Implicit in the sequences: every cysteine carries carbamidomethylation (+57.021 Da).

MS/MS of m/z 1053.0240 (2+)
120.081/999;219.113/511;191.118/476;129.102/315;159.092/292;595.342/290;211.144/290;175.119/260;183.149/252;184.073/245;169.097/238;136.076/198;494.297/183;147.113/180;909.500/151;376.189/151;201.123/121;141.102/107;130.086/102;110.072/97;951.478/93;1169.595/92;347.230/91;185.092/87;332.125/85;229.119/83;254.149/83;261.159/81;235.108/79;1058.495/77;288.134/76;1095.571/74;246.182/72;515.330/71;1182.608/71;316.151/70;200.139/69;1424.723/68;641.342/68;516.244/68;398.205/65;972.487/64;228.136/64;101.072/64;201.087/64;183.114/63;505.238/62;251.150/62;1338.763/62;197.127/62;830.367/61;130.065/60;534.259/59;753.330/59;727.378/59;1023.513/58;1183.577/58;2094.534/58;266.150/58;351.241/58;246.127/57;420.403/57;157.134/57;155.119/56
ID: AFLDSFIESWSNLTFTVK, probability 90%
Mass error: -8.7 ppm
Intensity explained: 57%
Cleavages seen: 11 of 17
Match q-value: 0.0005
Protein match: Probable enoyl-CoA hydratase, mitochondrial (NCU06448, Q7RYW9)
Location: 118-135
Organism: Neurospora crassa
Observed mass: 2104.033 Da
Order not fixed by the main ion series: A1-F2, L3-S5, I7-E8, S11-L13
Assigned peaks:
147.113: y(1)
246.182: y(2)
347.230: y(3)
494.297: y(4)
595.342: y(5)
909.500: y(8)
1095.571: y(9)
1182.608: y(10)
1424.723: y(12)
219.113: b(2)
534.259: b(5)
129.102: y(1)-H2O
130.086: y(1)-NH3
516.244: b(5)-H2O
191.118: a(2)
183.114: internal TV-H2O
200.139: internal NL-CO
201.123: internal TV
228.136: internal NL
229.119: internal LD
235.108: internal SF
261.159: internal FL
316.151: internal LDS
376.189: internal FLD
120.081: Imm-F
159.092: Imm-W

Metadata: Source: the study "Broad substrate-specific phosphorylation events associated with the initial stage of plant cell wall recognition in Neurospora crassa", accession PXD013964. The origin of the sample is Neurospora crassa. Recorded for this sample: strain: FGSC 2489; genotype: wild type; medium: Vogel's salts, pre-grown on 2% sucrose; treatment: D-galacturonic acid + L-rhamnose; dose: 1 mM each; time: 2 minute. enzyme=trypsin. Instrument used: Q Exactive.